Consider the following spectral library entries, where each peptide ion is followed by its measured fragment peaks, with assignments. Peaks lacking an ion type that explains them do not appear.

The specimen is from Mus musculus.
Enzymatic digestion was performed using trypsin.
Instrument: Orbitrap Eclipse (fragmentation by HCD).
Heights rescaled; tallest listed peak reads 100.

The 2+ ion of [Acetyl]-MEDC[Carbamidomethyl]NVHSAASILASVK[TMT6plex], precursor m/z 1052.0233
• 110.07=41 [imm(H)]
• 133.04=8 [imm(C(cam))]
• 146.06=7 [a(1)+]
• 174.06=12 [b(1)+]
• 230.17=100 [cleaved tag]
• 303.10=11 [b(2)+]
• 376.27=49 [y(1)+]
• 390.11=6 [int(DC[Carbamidomethyl]N)]
• 418.13=16 [b(3)+]
• 475.34=12 [y(2)+]
• 562.37=15 [y(3)+]
• 633.41=16 [y(4)+]
• 746.49=15 [y(5)+]
• 791.27=9 [b(6)+]
• 859.58=5 [y(6)+]
• 928.33=5 [b(7)+]
• 946.61=6 [y(7)+]
• 1015.36=5 [b(8)+]
• 1017.65=6 [y(8)+]
• 1088.68=5 [y(9)+]
• 1175.71=7 [y(10)+]
Match probability: 0.99

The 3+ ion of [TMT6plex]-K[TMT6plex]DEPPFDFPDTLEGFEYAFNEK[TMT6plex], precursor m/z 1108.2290
• 120.08=20 [imm(F)]
• 136.08=13 [imm(Y)]
• 230.17=100 [cleaved tag]
• 296.12=11 [int(PDT-H2O)]
• 314.13=12 [int(PDT)]
• 351.73=33 [b(2)++]
• 360.16=8 [int(PFD)]
• 376.28=46 [y(1)+]
• 416.25=13 [b(3)++]
• 457.21=12 [int(PPFD)]
• 464.78=20 [b(4)++]
• 487.31=15 [y(2)-H2O+]
• 505.32=14 [y(2)+]
• 587.43=9 [b(1)+]
• 619.36=18 [y(3)+]
• 644.35=41 [b(7)++]
• 702.46=40 [b(2)+]
• 766.43=12 [y(4)+]
• 803.50=14 [a(3)+]
• 831.50=25 [b(3)+]
• 837.47=12 [y(5)+]
• 1000.53=12 [y(6)+]
• 1129.57=8 [y(7)+]
• 1287.70=21 [b(7)+]
Match probability: 0.99

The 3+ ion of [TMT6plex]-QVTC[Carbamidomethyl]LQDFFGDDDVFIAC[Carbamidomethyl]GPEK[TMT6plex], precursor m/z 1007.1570
• 120.08=63 [imm(F)]
• 133.04=6 [imm(C(cam))]
• 227.10=8 [int(PE)]
• 230.17=100 [cleaved tag]
• 231.06=7 [int(DD)]
• 233.16=10 [int(FI-CO)]
• 235.11=7 [int(DF-CO)]
• 244.09=13 [int(QD)]
• 261.16=7 [int(FI)]
• 263.10=7 [int(DF)]
• 288.08=7 [int(GDD)]
• 320.12=6 [int(FGD)]
• 330.23=6 [a(1)+]
• 358.23=29 [b(1)+]
• 376.28=75 [y(1)+]
• 403.11=12 [int(GDDD)]
• 429.30=6 [a(2)+]
• 457.30=35 [b(2)+]
• 505.32=6 [y(2)+]
• 540.33=6 [b(3)-H2O+]
• 558.34=26 [b(3)+]
• 602.37=38 [y(3)+]
• 659.39=53 [y(4)+]
• 690.38=13 [a(4)+]
• 718.38=43 [b(4)+]
• 803.46=8 [a(5)+]
• 819.42=31 [y(5)+]
• 831.46=32 [b(5)+]
• 890.46=36 [y(6)+]
• 959.52=23 [b(6)+]
• 1003.54=10 [y(7)+]
• 1074.54=59 [b(7)+]
• 1150.61=11 [y(8)+]
• 1193.62=7 [a(8)+]
• 1194.62=7 [a(8)+ M+1]
• 1221.61=22 [b(8)+]
• 1368.68=6 [b(9)+]
• 1369.68=10 [b(9)+ M+1]
Match probability: 0.99

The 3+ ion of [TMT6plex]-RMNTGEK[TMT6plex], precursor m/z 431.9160
• 193.64=20 [b(1)++]
• 230.17=100 [cleaved tag]
• 244.16=6 [y(2)-H2O++]
• 376.28=86 [y(1)+]
• 386.27=8 [b(1)+]
• 459.74=11 [b(6)++]
• 487.31=13 [y(2)-H2O+]
• 500.29=42 [b(2)-NH3+]
• 505.32=32 [y(2)+]
• 517.31=9 [b(2)+]
• 562.34=50 [y(3)+]
• 614.33=42 [b(3)-NH3+]
• 663.39=14 [y(4)+]
• 715.38=8 [b(4)-NH3+]
• 772.40=13 [b(5)-NH3+]
• 777.43=6 [y(5)+]
• 890.47=13 [a(6)+]
• 901.44=8 [b(6)-NH3+]
• 918.47=9 [b(6)+]
Match probability: 0.99

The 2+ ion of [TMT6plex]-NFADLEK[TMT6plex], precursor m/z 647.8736
• 120.08=8 [imm(F)]
• 230.17=100 [cleaved tag]
• 316.22=13 [a(1)+]
• 334.14=3 [int(FAD)]
• 344.21=38 [b(1)+]
• 376.28=42 [y(1)+]
• 463.29=19 [a(2)+]
• 487.31=2 [y(2)-H2O+]
• 491.28=20 [b(2)+]
• 505.32=18 [y(2)+]
• 534.32=4 [a(3)+]
• 562.32=12 [b(3)+]
• 618.40=35 [y(3)+]
• 638.87=3 [precursor-H2O++]
• 639.36=6 [precursor-NH3++]
• 660.32=5 [b(4)-NH3+]
• 677.35=68 [b(4)+]
• 733.43=13 [y(4)+]
• 762.43=3 [a(5)+]
• 790.43=12 [b(5)+]
• 804.47=12 [y(5)+]
• 891.48=4 [a(6)+]
• 919.47=15 [b(6)+]
• 951.53=11 [y(6)+]
Match probability: 0.99